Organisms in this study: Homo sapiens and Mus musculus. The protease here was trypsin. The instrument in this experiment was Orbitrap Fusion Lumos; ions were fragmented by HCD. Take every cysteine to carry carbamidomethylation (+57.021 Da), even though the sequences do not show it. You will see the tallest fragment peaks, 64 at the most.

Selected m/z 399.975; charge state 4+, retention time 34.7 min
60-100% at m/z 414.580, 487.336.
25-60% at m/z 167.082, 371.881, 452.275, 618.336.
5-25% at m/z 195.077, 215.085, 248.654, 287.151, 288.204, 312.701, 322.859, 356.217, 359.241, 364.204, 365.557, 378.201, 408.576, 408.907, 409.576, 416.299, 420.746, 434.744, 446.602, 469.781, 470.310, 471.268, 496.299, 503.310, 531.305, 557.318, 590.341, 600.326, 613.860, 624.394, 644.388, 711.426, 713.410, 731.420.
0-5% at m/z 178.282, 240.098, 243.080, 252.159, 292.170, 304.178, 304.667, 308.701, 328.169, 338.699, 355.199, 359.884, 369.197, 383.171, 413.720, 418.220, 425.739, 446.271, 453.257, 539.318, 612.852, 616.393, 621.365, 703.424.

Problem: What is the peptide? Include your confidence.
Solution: (-17.03)-QMIFRGGLSHALRK
Match confidence: high, 99%
Next best: n/a

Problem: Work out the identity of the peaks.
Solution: 215.085 = a2, 243.080 = b2, 304.178 = internal FR, 312.701 = y5^2, 328.169 = a3, 356.217 = y6^2, 365.557 = y10^3, 414.580 = y11^3, 416.299 = y3, 418.220 = internal FRGG, 452.275 = y12^3, 469.781 = y9^2, 470.310 = y4-NH3, 487.336 = y4, 539.318 = y10-NH3^2, 612.852 = y11-NH3^2, 621.365 = y11^2, 624.394 = y5, 711.426 = y6

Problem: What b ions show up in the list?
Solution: b2.

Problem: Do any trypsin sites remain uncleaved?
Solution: missed=2; after R5 and R13.

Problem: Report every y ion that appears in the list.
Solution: y3, y4, y5, y6, y9, y10, y11 and y12.